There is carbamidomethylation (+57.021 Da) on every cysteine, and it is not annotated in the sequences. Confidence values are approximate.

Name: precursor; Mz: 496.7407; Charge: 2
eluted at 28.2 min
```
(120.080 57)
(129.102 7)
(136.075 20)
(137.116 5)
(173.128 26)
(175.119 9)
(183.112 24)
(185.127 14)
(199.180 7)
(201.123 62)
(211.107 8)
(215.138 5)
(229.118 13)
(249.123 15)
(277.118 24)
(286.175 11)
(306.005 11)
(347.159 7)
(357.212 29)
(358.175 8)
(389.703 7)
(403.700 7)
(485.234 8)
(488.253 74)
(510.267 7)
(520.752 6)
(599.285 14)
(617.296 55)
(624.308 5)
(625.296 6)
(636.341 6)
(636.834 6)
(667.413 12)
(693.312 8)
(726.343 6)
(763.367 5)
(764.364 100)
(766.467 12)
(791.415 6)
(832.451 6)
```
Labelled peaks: y1 = 185.127; y2 = 286.175; y3 = 357.212; y4 = 488.253; y5 = 617.296; y6 = 764.364; b2 = 229.118; y5-H2O = 599.285; b2-H2O = 211.107; b3-H2O = 358.175; a2 = 201.123; int(FE-CO) = 249.123; int(FE) = 277.118; F immonium = 120.080
Peptide candidates:
* EVFEMATR[+10.0083] (99%)
Elemental formula: C36[13C]6H67N7[15N]4O14S; Theoretical neutral mass: 991.4672 Da; Mass error: -0.4 ppm; Intensity explained: 67%; Order not fixed by the main ion series: E1-V2

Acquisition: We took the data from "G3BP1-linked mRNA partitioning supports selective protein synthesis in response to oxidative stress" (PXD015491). Material from Homo sapiens was analysed. Sample details: strain: PC-3; material: cells; extract: streptavidin pull-down of APEX-biotinylated proteins; silac mix: light empty-vector APEX control and heavy APEX-G3BP1. Protease used: trypsin. Fragment spectra were generated by HCD and measured on Orbitrap Fusion Lumos.